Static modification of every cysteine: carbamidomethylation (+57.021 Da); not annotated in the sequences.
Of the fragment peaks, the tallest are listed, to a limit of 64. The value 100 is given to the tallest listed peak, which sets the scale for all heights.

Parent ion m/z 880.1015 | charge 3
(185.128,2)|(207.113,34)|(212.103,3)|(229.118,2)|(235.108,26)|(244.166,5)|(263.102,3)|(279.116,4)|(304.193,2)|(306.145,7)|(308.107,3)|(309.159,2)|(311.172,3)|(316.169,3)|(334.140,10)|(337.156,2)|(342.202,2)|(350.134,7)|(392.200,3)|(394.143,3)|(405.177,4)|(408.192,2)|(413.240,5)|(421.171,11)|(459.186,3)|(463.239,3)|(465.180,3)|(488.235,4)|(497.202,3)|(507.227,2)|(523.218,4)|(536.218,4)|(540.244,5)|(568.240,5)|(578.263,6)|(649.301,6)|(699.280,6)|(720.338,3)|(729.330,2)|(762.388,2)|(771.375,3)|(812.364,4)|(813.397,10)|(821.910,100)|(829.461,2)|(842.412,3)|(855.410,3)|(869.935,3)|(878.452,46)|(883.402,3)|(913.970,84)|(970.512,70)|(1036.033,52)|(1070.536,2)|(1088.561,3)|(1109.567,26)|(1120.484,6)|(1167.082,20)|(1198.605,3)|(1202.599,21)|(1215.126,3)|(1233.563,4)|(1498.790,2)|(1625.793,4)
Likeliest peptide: AYADFMLALPAMQQWIAGAREER
Confidence in the match: good, 90%
Formula: C118H180N32O33S2; Calculated monoisotopic mass: 2637.2832 Da; Error: -0.2 ppm; Protein: Glutathione S-transferase (H16_A0252, Q0KF17); Organism: Cupriavidus necator; Measured neutral mass: 2637.283 Da; Stretches of unproven order: A1-Y2, P10-R23
Fragment ions: 185.128 is LA internal | 207.113 is a2 | 235.108 is b2 | 263.102 is DF internal | 279.116 is FM internal | 306.145 is b3 | 316.169 is MLA internal | 334.140 is ADF internal | 350.134 is YAD internal | 392.200 is FML internal | 394.143 is DFM internal | 421.171 is b4 | 463.239 is FMLA internal | 465.180 is ADFM internal | 497.202 is YADF internal | 507.227 is DFML internal | 540.244 is a5 | 568.240 is b5 | 699.280 is b6 | 771.375 is y7-NH3 | 812.364 is b7 | 813.397 is y14-NH3^2+ | 821.910 is y14^2+ | 855.410 is a8 | 869.935 is y15-NH3^2+ | 878.452 is y15^2+ | 883.402 is b8 | 913.970 is y16^2+ | 970.512 is y17^2+ | 1036.033 is y18^2+ | 1070.536 is y9-NH3 | 1109.567 is y19^2+ | 1167.082 is y20^2+ | 1198.605 is y10-NH3 | 1202.599 is y21^2+ | 1625.793 is y14-NH3
Another precursor seems to contribute: DIIAILGMDELSPEDK, charge 2, m/z 879.94; its peaks: 229.118 is b2 | 342.202 is b3 | 413.240 is b4 | 488.235 is y4 | 1120.484 is y10 | 1233.563 is y11

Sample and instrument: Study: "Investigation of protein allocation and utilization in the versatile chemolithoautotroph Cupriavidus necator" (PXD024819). The sample is from Cupriavidus necator H16. The study asks how the chemolithoautotroph Cupriavidus necator H16 allocates its proteome across growth conditions. Cells were grown in chemostats limited by fructose, formate, succinate or ammonium, with the dilution (growth) rate raised stepwise from 0.05 to 0.25 per hour. Steady-state proteomes were quantified label-free and used to constrain a resource balance analysis model. The digesting enzyme was trypsin. The mass spectrometer used was Q Exactive HF, with HCD as the fragmentation method.